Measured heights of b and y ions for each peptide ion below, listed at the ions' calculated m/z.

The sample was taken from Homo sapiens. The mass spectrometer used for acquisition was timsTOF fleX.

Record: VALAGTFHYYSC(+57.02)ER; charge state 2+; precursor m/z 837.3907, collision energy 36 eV
513.303 : 76 [b6]
551.224 : 90 [y4]
714.288 : 100 [y5]
797.430 : 100 [b8]
877.351 : 52 [y6]
1014.410 : 38 [y7]
1161.478 : 43 [y8]
1262.526 : 78 [y9]

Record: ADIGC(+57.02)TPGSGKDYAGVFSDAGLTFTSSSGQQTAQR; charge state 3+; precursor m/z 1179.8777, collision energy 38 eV
374.215 : 34 [y3]
475.262 : 90 [y4]
603.321 : 70 [y5]
618.255 : 72 [b6]
772.329 : 35 [b8]
784.887 : 25 [y15++]
788.401 : 66 [y7]
875.433 : 70 [y8]
962.465 : 46 [y9]
1070.486 : 100 [b22++]
1150.545 : 25 [y11]
1194.544 : 65 [b24++]
1297.613 : 31 [y12]
1460.689 : 57 [y29++]

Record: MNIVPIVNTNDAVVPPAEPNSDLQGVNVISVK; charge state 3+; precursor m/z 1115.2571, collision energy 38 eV
359.175 : 19 [b3]
446.297 : 30 [y4]
458.243 : 32 [b4]
545.366 : 31 [y5]
659.409 : 28 [y6]
735.402 : 42 [y14++]
767.448 : 41 [b7]
799.923 : 20 [y15++]
815.499 : 23 [y8]
932.494 : 100 [y18++]
943.557 : 6 [y9]
982.028 : 31 [y19++]
982.539 : 15 [b9]
1056.641 : 5 [y10]
1282.646 : 11 [b12]
1338.696 : 22 [y26++]
1381.714 : 21 [b13]
1443.764 : 25 [y28++]
1469.796 : 5 [y14]
1480.783 : 34 [b14]

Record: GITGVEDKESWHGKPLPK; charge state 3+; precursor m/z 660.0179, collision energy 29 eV
244.166 : 42 [y2]
454.302 : 28 [y4]
582.397 : 21 [y5]
639.419 : 31 [y6]
653.867 : 46 [y11++]
762.876 : 9 [b14++]
775.902 : 78 [y13++]
776.478 : 33 [y7]
853.947 : 100 [y15++]
867.944 : 41 [b16++]
904.471 : 52 [y16++]
929.457 : 22 [b9]
1016.490 : 16 [b10]
1202.569 : 6 [b11]

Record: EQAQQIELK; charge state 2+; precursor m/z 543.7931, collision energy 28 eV
260.197 : 26 [y2]
389.239 : 63 [y3]
457.204 : 40 [b4]
502.324 : 48 [y4]
585.263 : 17 [b5]
630.382 : 40 [y5]
698.347 : 30 [b6]
758.441 : 86 [y6]
827.389 : 30 [b7]
829.478 : 100 [y7]
957.536 : 32 [y8]